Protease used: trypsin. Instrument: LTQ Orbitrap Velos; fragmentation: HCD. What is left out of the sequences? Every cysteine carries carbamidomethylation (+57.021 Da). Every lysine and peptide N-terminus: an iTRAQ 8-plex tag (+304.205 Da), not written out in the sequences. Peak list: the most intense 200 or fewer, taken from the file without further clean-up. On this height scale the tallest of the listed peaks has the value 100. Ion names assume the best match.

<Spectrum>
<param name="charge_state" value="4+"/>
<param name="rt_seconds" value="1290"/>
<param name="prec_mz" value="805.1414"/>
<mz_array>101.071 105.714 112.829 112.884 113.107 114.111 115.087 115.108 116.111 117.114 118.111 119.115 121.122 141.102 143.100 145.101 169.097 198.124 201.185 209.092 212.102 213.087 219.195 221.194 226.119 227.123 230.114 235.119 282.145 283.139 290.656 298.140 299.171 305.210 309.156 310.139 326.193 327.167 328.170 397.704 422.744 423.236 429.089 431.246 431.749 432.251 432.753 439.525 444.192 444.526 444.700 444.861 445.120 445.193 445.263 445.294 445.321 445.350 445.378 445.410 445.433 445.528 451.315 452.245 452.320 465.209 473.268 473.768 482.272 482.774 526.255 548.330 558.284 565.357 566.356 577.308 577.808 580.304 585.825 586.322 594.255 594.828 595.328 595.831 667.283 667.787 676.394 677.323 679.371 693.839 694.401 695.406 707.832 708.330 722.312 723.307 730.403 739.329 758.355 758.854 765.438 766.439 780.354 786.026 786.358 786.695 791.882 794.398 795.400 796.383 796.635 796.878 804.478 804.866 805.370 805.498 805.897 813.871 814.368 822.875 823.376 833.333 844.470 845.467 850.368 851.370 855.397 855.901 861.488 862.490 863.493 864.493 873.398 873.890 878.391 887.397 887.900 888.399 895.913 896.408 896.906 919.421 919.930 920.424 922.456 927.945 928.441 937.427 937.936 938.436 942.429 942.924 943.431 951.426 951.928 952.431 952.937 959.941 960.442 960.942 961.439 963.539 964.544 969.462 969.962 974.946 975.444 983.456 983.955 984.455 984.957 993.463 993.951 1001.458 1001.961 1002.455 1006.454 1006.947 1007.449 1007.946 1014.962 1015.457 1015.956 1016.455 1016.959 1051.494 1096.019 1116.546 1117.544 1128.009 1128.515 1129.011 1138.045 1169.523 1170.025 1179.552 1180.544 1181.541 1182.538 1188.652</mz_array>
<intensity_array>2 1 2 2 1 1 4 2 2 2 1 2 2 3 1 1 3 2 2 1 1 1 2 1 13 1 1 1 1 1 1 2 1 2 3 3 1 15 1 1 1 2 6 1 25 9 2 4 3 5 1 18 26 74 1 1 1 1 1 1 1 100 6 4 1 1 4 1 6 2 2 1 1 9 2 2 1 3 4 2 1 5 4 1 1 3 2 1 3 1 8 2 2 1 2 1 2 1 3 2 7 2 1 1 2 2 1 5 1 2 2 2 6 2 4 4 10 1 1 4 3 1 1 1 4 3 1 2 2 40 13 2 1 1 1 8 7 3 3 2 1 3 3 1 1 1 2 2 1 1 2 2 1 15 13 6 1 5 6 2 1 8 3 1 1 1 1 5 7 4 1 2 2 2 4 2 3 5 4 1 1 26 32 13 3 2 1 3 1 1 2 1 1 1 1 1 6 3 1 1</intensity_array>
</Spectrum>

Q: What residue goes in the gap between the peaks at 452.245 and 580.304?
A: Peak-to-peak difference 128.059; matches glutamine (Q), residue mass 128.059.

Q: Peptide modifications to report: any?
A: Yes (oxidation on M1).

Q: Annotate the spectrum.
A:
  451.315 y1+ +K
  565.357 y2+ +N
  694.401 y3+ +E
  765.438 y4+ +A
  862.490 y5+ +P
  431.749 y5++
  963.539 y6+ +T
  482.272 y6++
  1188.652 y8+ +PQ
  594.828 y8++
  452.245 b1+ +M[Oxidation]
  580.304 b2+ +Q
  679.371 b3+ +V
  794.398 b4+ +D
  922.456 b5+ +Q
  1051.494 b6+ +E
  1180.544 b7+ +E
  707.832 b9++ +PH
  758.355 b10++ +T
  822.875 b11++ +E
  887.397 b12++ +E
  951.426 b13++ +Q
  1015.457 b14++ +Q
  1128.009 b16++ +PQ
  548.330 y2-NH3+
  676.394 y3-H2O+
  845.467 y5-NH3+
  422.744 y5-H2O++
  423.236 y5-NH3++
  473.268 y6-H2O++
  585.825 y8-H2O++
  730.403 b4-CH4SO+
  1116.546 b7-CH4SO+
  813.871 b11-H2O++
  878.391 b12-H2O++
  942.429 b13-H2O++
  1006.454 b14-H2O++
  1006.947 b14-NH3++
  1169.523 b17-H2O++
  298.140 PAE internal
  309.156 PQT-H2O internal
  327.167 PQT internal
  465.209 EPHT internal
  594.255 PHTEE internal
  722.312 PHTEEQ internal
  101.071 imm Q
  305.210 cleaved tag
  113.107 tag reporter
  114.111 tag reporter
  115.108 tag reporter
  116.111 tag reporter
  117.114 tag reporter
  118.111 tag reporter
  119.115 tag reporter
  121.122 tag reporter
  328.170 PQT internal iso1
  432.251 y5++ iso1
  432.753 y5++ iso2
  452.320 y1+ iso1
  473.768 y6-H2O++ iso1
  482.774 y6++ iso1
  566.356 y2+ iso1
  586.322 y8-H2O++ iso1
  595.328 y8++ iso1
  595.831 y8++ iso2
  695.406 y3+ iso1
  708.330 b9++ iso1
  723.307 PHTEEQ internal iso1
  758.854 b10++ iso1
  766.439 y4+ iso1
  795.400 b4+ iso1
  814.368 b11-H2O++ iso1
  823.376 b11++ iso1
  863.493 y5+ iso1
  864.493 y5+ iso2
  887.900 b12++ iso1
  888.399 b12++ iso2
  942.924 b13-H2O++ iso1
  943.431 b13-H2O++ iso2
  951.928 b13++ iso1
  952.431 b13++ iso2
  952.937 b13++ iso3
  964.544 y6+ iso1
  1007.449 b14-NH3++ iso1
  1007.946 b14-NH3++ iso2
  1015.956 b14++ iso1
  1016.455 b14++ iso2
  1016.959 b14++ iso3
  1117.544 b7-CH4SO+ iso1
  1128.515 b16++ iso1
  1129.011 b16++ iso2
  1170.025 b17-H2O++ iso1
  1181.541 b7+ iso1
  1182.538 b7+ iso2

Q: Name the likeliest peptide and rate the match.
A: M[Oxidation]QVDQEEPHTEEQQPQTPAENK (99%)

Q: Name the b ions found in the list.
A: b1, b2, b3, b4, b5, b6, b7, b9, b10, b11, b12, b13, b14 and b16.